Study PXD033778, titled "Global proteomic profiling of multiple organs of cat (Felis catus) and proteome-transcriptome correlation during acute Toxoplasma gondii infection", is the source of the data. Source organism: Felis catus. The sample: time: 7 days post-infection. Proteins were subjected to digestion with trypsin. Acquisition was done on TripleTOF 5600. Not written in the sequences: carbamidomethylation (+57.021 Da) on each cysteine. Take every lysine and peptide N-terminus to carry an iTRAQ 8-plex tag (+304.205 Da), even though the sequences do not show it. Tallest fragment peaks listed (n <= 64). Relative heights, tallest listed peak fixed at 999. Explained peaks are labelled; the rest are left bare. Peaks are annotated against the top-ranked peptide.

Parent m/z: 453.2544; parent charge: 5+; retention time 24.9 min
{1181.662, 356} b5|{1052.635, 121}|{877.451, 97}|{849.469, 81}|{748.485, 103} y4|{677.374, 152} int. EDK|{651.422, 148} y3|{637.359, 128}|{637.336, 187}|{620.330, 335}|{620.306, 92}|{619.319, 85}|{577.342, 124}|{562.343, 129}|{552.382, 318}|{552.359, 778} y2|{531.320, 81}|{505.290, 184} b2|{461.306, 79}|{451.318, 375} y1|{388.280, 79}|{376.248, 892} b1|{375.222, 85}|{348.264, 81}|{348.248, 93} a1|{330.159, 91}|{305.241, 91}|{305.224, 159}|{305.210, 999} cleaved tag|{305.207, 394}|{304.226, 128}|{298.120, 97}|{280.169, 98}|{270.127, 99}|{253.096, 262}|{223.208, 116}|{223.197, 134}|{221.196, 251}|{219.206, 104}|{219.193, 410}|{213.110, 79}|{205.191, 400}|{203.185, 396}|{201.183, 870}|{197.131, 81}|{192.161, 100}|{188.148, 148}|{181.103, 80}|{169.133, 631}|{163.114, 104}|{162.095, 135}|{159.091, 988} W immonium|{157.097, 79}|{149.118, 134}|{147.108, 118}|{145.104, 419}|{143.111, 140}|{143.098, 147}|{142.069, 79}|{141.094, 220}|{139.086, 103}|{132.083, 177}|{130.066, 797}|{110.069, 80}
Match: AEDKEWM[Oxidation]PVTK
Confidence: very strong, 99%
Other possibilities: nothing close
Modifications: oxidation on M7
Chemical formula: C80[13C]21H164N23[15N]3O29S
Monoisotopic mass: 2261.2494 Da
Precursor mass error: -6.1 ppm
Explained intensity: 34%
From protein: Small ribosomal subunit protein uS5 (RPS2, A0ABI7WAC1)
Residues: 71-81
Observed mass: 2261.236 Da
Order not fixed by the main ion series: D3-E5, W6-M7